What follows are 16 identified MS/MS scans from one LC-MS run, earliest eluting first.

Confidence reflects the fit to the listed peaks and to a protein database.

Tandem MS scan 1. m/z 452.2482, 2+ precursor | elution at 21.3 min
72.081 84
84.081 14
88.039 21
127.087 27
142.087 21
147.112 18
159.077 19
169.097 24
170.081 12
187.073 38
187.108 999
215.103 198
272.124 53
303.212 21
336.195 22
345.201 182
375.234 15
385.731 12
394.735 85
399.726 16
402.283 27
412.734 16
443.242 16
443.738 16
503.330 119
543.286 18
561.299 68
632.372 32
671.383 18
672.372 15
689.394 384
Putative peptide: DVGETVRK 99%
Modifications: none | Bonds covered: 7 of 7 | Order taken from the database: none
Marked peaks: 187.108 (a2) | 689.394 (y6) | 215.103 (b2) | 345.201 (y6^2+) | 503.330 (y4) | 394.735 (y7^2+) | 72.081 (imm V) | 272.124 (b3) | 187.073 (int(GE)) | 632.372 (y5) | 402.283 (y3) | 336.195 (y6-H2O^2+) | 303.212 (y2) | 88.039 (a1) | 159.077 (int(GE-CO)) | 671.383 (y6-H2O) | 147.112 (y1) | 443.738 (parent-NH3^2+) | 443.242 (parent-H2O^2+) | 672.372 (y6-NH3) | 84.081 (imm K-NH3) | 385.731 (y7-H2O^2+)

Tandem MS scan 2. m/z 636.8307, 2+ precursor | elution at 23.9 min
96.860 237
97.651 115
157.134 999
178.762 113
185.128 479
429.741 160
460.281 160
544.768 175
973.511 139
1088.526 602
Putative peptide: AIDDNGQVGQKK 90%
Modifications: none | Bonds covered: 4 of 11 | Order taken from the database: A1-I2, N5-V8, G9-K12
Marked peaks: 157.134 (a2) | 1088.526 (y10) | 185.128 (b2) | 544.768 (y10^2+) | 460.281 (y4) | 429.741 (y8^2+) | 973.511 (y9)

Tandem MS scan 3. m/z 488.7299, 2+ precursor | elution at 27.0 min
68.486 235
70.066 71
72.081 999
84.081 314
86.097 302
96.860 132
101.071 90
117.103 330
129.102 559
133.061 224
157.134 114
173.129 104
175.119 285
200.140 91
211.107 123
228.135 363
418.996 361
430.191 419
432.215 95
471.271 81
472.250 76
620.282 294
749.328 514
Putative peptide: VQEGMQER 99%
Modifications: none | Bonds covered: 3 of 7 | Order taken from the database: V1-Q2, G4-E7
Marked peaks: 72.081 (imm V) | 749.328 (y6) | 430.191 (y7-H2O^2+) | 228.135 (b2) | 620.282 (y5) | 175.119 (y1) | 211.107 (b2-NH3) | 200.140 (a2) | 101.071 (imm Q)

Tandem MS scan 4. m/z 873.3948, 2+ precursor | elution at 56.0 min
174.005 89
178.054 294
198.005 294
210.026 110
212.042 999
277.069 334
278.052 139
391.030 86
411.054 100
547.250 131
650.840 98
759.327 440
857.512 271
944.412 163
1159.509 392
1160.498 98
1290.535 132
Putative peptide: LAAEAMSQGQPDEGGER 90%
Modifications: none | Bonds covered: 5 of 16 | Order taken from the database: L1-A5, S7-Q8, G9-Q10, P11-D12, E13-R17
Marked peaks: 759.327 (y7) | 1159.509 (y11) | 944.412 (y9) | 1290.535 (y12) | 547.250 (y5)

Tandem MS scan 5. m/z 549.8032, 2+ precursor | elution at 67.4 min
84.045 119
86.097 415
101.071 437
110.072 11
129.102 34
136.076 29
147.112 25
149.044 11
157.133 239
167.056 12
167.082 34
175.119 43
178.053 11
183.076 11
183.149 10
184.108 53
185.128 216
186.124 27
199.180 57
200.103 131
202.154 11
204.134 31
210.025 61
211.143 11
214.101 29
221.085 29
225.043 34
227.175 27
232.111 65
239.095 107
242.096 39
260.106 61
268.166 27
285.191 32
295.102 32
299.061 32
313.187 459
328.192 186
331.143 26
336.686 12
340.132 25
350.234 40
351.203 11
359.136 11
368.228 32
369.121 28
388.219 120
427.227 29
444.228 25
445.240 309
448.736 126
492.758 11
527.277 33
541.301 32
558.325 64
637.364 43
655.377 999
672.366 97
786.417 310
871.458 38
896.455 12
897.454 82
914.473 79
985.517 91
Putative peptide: LAQMPLGPSGK 99%
Modifications: none | Bonds covered: 9 of 10 | Order taken from the database: P8-S9
Marked peaks: 655.377 (y7) | 313.187 (b3) | 101.071 (imm Q) | 86.097 (imm L/I) | 786.417 (y8) | 445.240 (y5) | 157.133 (a2) | 185.128 (b2) | 328.192 (y7^2+) | 200.103 (int(AQ)) | 448.736 (y9-H2O^2+) | 388.219 (y4) | 84.045 (imm Q-NH3) | 985.517 (y10) | 897.454 (y9-NH3) | 914.473 (y9) | 232.111 (int(QM-CO)) | 558.325 (y6) | 260.106 (int(QM)) | 637.364 (y7-H2O) | 129.102 (y1-H2O) | 541.301 (y6-NH3) | 285.191 (a3) | 204.134 (y2) | 427.227 (y5-H2O) | 186.124 (y2-H2O) | 268.166 (int(PLG)) | 331.143 (int(AQM)) | 444.228 (b4) | 147.112 (y1) | 211.143 (int(PL)) | 183.149 (int(PL-CO))

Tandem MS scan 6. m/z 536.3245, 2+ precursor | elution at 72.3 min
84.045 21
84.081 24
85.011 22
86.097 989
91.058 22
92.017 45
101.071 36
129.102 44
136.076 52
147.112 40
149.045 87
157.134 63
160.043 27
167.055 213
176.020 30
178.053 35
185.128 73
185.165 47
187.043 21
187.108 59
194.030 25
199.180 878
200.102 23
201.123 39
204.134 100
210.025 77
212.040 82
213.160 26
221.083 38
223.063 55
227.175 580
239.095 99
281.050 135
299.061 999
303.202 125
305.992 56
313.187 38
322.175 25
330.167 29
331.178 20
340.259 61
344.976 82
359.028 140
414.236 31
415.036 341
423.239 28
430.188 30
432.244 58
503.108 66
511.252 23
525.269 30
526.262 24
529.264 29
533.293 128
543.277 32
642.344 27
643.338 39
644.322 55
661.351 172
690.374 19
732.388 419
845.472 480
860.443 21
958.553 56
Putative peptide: LLLAQTEVGK 99%
Modifications: none | Bonds covered: 9 of 9 | Order taken from the database: none
Marked peaks: 86.097 (imm L/I) | 199.180 (a2) | 227.175 (b2) | 845.472 (y8) | 732.388 (y7) | 661.351 (y6) | 533.293 (y5) | 303.202 (y3) | 204.134 (y2) | 185.128 (int(LA)) | 157.134 (int(LA-CO)) | 340.259 (b3) | 187.108 (y2-NH3) | 432.244 (y4) | 958.553 (y9) | 644.322 (y6-NH3) | 129.102 (y1-H2O) | 147.112 (y1) | 643.338 (y6-H2O) | 313.187 (int(LAQ)) | 101.071 (imm Q) | 414.236 (y4-H2O) | 330.167 (int(TEV)) | 423.239 (y8^2+) | 322.175 (y6-H2O^2+) | 84.081 (imm K-NH3) | 200.102 (int(AQ)) | 84.045 (imm E-H2O) | 331.178 (y6^2+)

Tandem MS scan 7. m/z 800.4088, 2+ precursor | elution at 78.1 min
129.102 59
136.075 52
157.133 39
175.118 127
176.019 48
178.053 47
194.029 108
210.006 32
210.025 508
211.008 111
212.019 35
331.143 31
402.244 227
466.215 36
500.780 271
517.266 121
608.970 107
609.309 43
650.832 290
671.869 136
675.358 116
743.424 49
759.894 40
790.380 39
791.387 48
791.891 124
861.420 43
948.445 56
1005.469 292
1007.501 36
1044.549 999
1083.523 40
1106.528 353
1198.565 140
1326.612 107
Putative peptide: ALDNADIRVDDLNR 90%
Modifications: none | Bonds covered: 5 of 13 | Order taken from the database: A1-D3, N4-D6, I7-D10, L12-N13
Marked peaks: 650.832 (y11^2+) | 500.780 (y8^2+) | 402.244 (y3) | 1198.565 (b11) | 175.118 (y1) | 791.891 (parent-NH3^2+) | 517.266 (y4) | 157.133 (a2)
Likely interfering peptide: AAMGYTGSADIQQMR/2 at m/z 800.37, with 331.143 (b4) | 675.358 (y5) | 790.380 (y6) | 861.420 (y7) | 1005.469 (y9) | 1106.528 (y10) | 1326.612 (y12)

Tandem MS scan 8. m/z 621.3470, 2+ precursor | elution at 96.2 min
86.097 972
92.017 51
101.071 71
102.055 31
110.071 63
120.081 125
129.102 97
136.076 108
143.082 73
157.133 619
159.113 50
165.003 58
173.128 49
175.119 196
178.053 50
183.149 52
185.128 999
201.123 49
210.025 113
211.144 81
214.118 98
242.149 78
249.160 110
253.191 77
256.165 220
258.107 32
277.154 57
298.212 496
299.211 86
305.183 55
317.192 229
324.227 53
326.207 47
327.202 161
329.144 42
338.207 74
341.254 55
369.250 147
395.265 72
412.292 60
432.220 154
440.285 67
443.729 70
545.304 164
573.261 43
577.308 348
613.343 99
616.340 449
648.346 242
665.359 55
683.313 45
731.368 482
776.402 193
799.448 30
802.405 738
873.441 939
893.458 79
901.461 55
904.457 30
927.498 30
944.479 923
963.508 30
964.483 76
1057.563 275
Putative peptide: ALLAAADALDAAR 99%
Modifications: none | Bonds covered: 10 of 12 | Order taken from the database: A1-L2
Marked peaks: 185.128 (b2) | 86.097 (imm L/I) | 873.441 (y9) | 944.479 (y10) | 802.405 (y8) | 157.133 (a2) | 298.212 (b3) | 731.368 (y7) | 616.340 (y6) | 577.308 (y12-NH3^2+) | 1057.563 (y11) | 317.192 (y3) | 256.165 (int(LAA)) | 175.119 (y1) | 545.304 (y5) | 327.202 (int(LAAA)) | 432.220 (y4) | 369.250 (b4) | 214.118 (int(AAA)) | 143.082 (int(AA)) | 440.285 (b5) | 412.292 (a5) | 341.254 (a4) | 329.144 (int(AAAD)) | 258.107 (int(AAD))

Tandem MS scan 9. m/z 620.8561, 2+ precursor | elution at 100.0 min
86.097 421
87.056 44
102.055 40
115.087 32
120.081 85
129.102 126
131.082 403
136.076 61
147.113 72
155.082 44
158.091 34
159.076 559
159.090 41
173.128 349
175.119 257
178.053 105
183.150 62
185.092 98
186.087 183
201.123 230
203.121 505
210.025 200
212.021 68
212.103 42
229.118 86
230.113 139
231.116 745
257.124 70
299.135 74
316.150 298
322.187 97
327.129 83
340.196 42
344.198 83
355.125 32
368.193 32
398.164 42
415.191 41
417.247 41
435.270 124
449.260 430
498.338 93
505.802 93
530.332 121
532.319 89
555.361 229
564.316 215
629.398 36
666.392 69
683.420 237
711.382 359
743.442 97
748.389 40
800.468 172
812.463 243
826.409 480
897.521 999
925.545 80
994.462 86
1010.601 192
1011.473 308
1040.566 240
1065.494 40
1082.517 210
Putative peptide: MVLPGNVIIER 99%
Modifications: none | Bonds covered: 8 of 10 | Order taken from the database: M1-V2, I9-E10
Marked peaks: 897.521 (y8) | 231.116 (b2) | 203.121 (a2) | 449.260 (y8^2+) | 86.097 (imm L/I) | 711.382 (b7) | 175.119 (y1) | 1010.601 (y9) | 800.468 (y7) | 530.332 (y4) | 743.442 (y6) | 505.802 (y9^2+) | 344.198 (b3) | 87.056 (imm N) | 155.082 (int(PG)) | 417.247 (y3) | 102.055 (imm E) | 629.398 (y5) | 158.091 (y1-NH3) | 368.193 (int(PGNV))
Likely interfering peptide: SLDLEQGPLLR/2 at m/z 620.85, with 201.123 (b2) | 316.150 (b3) | 498.338 (y4) | 555.361 (y5) | 683.420 (y6) | 812.463 (y7) | 925.545 (y8)

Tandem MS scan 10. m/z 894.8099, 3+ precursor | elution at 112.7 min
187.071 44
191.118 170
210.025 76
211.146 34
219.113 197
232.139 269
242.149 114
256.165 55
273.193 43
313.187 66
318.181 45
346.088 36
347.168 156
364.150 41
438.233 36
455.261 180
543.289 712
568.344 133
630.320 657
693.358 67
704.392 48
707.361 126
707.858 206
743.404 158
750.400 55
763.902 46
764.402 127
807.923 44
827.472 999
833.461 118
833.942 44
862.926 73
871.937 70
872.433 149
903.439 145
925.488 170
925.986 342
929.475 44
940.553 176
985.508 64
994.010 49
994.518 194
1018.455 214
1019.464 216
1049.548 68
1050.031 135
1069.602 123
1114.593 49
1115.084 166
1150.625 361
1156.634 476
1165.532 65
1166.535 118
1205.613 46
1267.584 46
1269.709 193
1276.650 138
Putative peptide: AALQALQHPSMQHLSELPVTQQVR 90%
Modifications: none | Bonds covered: 11 of 23 | Order taken from the database: A1-L3, Q4-A5, P9-Q12, P18-R24
Marked peaks: 827.472 (y7) | 630.320 (b12-NH3^2+) | 1156.634 (y10) | 925.986 (y16^2+ isotope) | 707.858 (b13^2+ isotope) | 1269.709 (y11) | 455.261 (b5) | 940.553 (y8) | 925.488 (y16^2+) | 1276.650 (b12) | 568.344 (b6) | 707.361 (b13^2+) | 1069.602 (y9) | 833.461 (b8) | 242.149 (int(LQ)) | 862.926 (b16-H2O^2+) | 871.937 (b16^2+) | 313.187 (int(ALQ)) | 985.508 (y17-NH3^2+) | 256.165 (b3) | 994.010 (y17^2+) | 1114.593 (y19^2+) | 1205.613 (y21-NH3^2+) | 763.902 (b14^2+) | 438.233 (b5-NH3) | 211.146 (int(LP))

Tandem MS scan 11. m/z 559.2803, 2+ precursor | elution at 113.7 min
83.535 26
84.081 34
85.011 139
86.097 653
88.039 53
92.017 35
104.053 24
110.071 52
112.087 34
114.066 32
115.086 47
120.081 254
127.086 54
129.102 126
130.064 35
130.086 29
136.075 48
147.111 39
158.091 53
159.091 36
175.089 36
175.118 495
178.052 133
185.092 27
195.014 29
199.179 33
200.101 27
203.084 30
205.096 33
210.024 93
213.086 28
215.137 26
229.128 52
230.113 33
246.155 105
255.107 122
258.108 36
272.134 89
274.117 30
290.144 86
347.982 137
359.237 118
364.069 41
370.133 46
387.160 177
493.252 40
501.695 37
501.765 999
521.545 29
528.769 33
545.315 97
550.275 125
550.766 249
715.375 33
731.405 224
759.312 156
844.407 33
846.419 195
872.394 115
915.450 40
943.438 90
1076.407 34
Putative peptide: DRDWWLAR 99%
Modifications: none | Bonds covered: 7 of 7 | Order taken from the database: none
Marked peaks: 501.765 (y7^2+) | 86.097 (imm L/I) | 175.118 (y1) | 550.766 (parent-NH3^2+) | 731.405 (y5) | 846.419 (y6) | 387.160 (b3) | 759.312 (b5) | 550.275 (parent-H2O^2+) | 255.107 (b2-NH3) | 359.237 (y3) | 872.394 (b6) | 246.155 (y2) | 545.315 (y4) | 943.438 (b7) | 272.134 (b2) | 88.039 (a1) | 158.091 (y1-NH3) | 229.128 (y2-NH3) | 370.133 (b3-NH3) | 493.252 (y7-NH3^2+) | 159.091 (imm W) | 112.087 (imm R-NH3) | 844.407 (a6)

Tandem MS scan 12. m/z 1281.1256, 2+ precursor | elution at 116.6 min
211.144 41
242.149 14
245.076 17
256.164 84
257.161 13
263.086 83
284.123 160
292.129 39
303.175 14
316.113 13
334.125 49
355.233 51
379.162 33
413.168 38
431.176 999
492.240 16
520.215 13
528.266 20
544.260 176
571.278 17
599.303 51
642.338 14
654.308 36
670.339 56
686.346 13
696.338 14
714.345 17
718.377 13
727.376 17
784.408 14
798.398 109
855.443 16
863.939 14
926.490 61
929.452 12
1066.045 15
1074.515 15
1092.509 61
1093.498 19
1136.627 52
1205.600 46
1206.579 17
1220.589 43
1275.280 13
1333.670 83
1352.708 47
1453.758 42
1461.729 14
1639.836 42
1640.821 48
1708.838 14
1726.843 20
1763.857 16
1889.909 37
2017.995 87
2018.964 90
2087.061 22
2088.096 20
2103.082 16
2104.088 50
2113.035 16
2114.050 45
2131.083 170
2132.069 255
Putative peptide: AALVDEAQKPLSETWSYQLPADE 99%
Modifications: none | Bonds covered: 16 of 22 | Order taken from the database: A1-L3, D5-E6, P10-L11, S12-E13, D22-E23
Marked peaks: 431.176 (y4) | 2132.069 (b19 isotope) | 544.260 (y5) | 2131.083 (b19) | 284.123 (int(PAD)) | 798.398 (b8) | 2017.995 (b18) | 256.164 (b3) | 263.086 (y2) | 926.490 (b9) | 670.339 (b7) | 1136.627 (b11) | 355.233 (b4) | 599.303 (b6) | 334.125 (y3) | 1352.708 (b13) | 2114.050 (b19-NH3) | 1639.836 (b15) | 1453.758 (b14) | 211.144 (int(PL)) | 292.129 (int(YQ)) | 413.168 (y4-H2O) | 1889.909 (b17) | 654.308 (y6-H2O) | 379.162 (int(SYQ)) | 528.266 (int(PLSET)) | 1726.843 (b16) | 245.076 (y2-H2O) | 727.376 (b14^2+) | 714.345 (int(PLSETW)) | 2113.035 (b19-H2O) | 2103.082 (a19) | 1763.857 (y15) | 1066.045 (b19^2+) | 1708.838 (b16-H2O) | 863.939 (b16^2+) | 242.149 (int(QL)) | 718.377 (b14-H2O^2+) | 257.161 (int(QK)) | 316.113 (y3-H2O)

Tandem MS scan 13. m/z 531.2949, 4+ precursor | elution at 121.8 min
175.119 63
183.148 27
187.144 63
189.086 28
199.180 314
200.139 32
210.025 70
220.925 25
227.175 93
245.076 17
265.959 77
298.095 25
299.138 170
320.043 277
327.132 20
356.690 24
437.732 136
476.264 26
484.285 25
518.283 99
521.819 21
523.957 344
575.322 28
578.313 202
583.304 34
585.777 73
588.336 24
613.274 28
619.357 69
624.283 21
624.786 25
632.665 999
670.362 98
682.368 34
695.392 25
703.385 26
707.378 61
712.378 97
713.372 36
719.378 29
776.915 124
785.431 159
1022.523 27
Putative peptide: LIYYPLVTREPFRNQGR 90%
Modifications: none | Bonds covered: 6 of 16 | Order taken from the database: P5-E10, P11-G16
Marked peaks: 632.665 (y15^3+) | 523.957 (y13^3+) | 199.180 (a2) | 578.313 (y14^3+) | 299.138 (int(YY-CO)) | 785.431 (y13^2+) | 437.732 (y7^2+) | 776.915 (y13-NH3^2+) | 670.362 (y16^3+) | 227.175 (b2) | 175.119 (y1) | 327.132 (int(YY))

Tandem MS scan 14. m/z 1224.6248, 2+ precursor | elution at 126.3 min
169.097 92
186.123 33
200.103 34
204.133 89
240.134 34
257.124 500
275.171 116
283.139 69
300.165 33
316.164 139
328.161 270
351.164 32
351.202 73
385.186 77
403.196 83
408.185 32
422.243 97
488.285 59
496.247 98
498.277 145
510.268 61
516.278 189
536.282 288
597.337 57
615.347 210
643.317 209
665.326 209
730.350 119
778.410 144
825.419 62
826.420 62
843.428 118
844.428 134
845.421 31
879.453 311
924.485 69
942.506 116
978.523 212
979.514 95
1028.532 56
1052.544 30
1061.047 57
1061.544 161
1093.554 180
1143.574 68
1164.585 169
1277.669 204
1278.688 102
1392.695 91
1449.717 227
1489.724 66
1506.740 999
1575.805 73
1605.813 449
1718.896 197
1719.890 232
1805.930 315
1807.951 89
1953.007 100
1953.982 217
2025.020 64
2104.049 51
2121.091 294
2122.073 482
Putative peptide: GAQAPAFSLVGGDLADVTLENFAGK 99%
Modifications: none | Bonds covered: 20 of 24 | Order taken from the database: G1-Q3, P5-A6, G24-K25
Marked peaks: 1506.740 (y15) | 257.124 (b3) | 1605.813 (y16) | 1805.930 (y18) | 879.453 (y8) | 2121.091 (y21) | 536.282 (y5) | 328.161 (b4) | 1719.890 (y17 isotope) | 1449.717 (y14) | 978.523 (y9) | 615.347 (int(PAFSLV)) | 643.317 (b7) | 665.326 (y6) | 1277.669 (y12) | 1718.896 (y17) | 516.278 (int(PAFSL)) | 1093.554 (y10) | 1164.585 (y11) | 778.410 (y7) | 316.164 (int(PAF)) | 730.350 (b8) | 843.428 (b9) | 942.506 (b10) | 275.171 (y3) | 1953.007 (y19) | 496.247 (b6) | 422.243 (y4) | 169.097 (int(AP)) | 1392.695 (y13) | 204.133 (y2) | 403.196 (int(PAFS)) | 924.485 (b10-H2O) | 1489.724 (y15-NH3) | 826.420 (b9-NH3) | 825.419 (b9-H2O) | 1061.047 (y21^2+) | 2104.049 (y21-NH3) | 200.103 (int(AQ)) | 240.134 (int(APA)) | 186.123 (y2-H2O) | 300.165 (a4) | 408.185 (b5-NH3) | 1052.544 (y21-NH3^2+)

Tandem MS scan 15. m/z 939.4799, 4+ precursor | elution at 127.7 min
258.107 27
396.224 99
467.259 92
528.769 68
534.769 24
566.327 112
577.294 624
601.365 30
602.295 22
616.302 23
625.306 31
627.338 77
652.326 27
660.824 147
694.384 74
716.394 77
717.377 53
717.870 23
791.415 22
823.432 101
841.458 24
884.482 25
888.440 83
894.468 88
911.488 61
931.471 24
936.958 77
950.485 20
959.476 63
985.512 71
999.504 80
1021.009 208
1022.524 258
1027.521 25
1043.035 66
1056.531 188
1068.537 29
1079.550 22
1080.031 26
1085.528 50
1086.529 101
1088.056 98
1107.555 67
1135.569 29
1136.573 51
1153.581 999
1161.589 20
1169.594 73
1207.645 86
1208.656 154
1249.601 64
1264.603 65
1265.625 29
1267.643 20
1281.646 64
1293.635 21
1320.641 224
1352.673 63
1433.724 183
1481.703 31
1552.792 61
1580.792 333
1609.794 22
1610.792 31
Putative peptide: LRLEDGSLDSYALFPGLQAVQEAQPPAGDDELLAR 99%
Modifications: none | Bonds covered: 15 of 34 | Order taken from the database: L1-L8, S10-Y11, P15-V20, Q21-E22, G28-D29, E31-R35
Marked peaks: 1153.581 (y11) | 577.294 (y11^2+) | 1580.792 (b14) | 1320.641 (b12) | 1056.531 (y10) | 1433.724 (b13) | 660.824 (b12^2+) | 566.327 (int(PGLQAV)) | 396.224 (int(PGLQ)) | 1088.056 (y21^2+) | 467.259 (int(PGLQA)) | 888.440 (y8) | 999.504 (b9) | 716.394 (y6) | 528.769 (y10^2+) | 1264.603 (y12-NH3) | 1249.601 (b11) | 1281.646 (y12) | 1352.673 (y13) | 959.476 (y9) | 1552.792 (a14) | 1610.792 (y15 isotope) | 625.306 (b11^2+) | 601.365 (y5) | 1135.569 (y11-H2O) | 1068.537 (b10-H2O) | 258.107 (int(QE)) | 884.482 (b8) | 534.769 (b10-H2O^2+) | 616.302 (b11-H2O^2+) | 1609.794 (y15) | 1079.550 (y21-NH3^2+) | 1161.589 (y22^2+)

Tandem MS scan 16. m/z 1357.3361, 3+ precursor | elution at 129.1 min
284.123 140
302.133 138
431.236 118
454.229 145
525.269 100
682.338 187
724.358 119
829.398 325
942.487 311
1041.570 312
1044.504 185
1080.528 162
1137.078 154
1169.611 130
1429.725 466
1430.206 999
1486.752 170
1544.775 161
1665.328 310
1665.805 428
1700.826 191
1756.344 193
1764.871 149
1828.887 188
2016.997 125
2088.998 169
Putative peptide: EATLGAQANQDLPFDQVLAAC[Carbamidomethyl]GQGGQLFQVLFNHQQR 90%
Modifications: carbamidomethylation on C21 | Bonds covered: 10 of 36 | Order taken from the database: E1-T3, L4-L12, P13-A19, C21-F28, N33-H34, Q35-R37
Marked peaks: 1429.725 (y25^2+) | 829.398 (y6) | 1041.570 (y8) | 942.487 (y7) | 682.338 (y5) | 1044.504 (y18^2+) | 454.229 (b5-H2O) | 284.123 (b3-H2O) | 302.133 (b3) | 1169.611 (y9) | 2016.997 (y17) | 724.358 (b8-H2O) | 431.236 (y3) | 525.269 (b6-H2O)

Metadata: Sampled organism(s): Pseudomonas aeruginosa PAO1. The sample: strain: PAO1; material: cell lysate; medium: iron-starvation medium. Digestion was done with trypsin. The measurements were made on Q Exactive.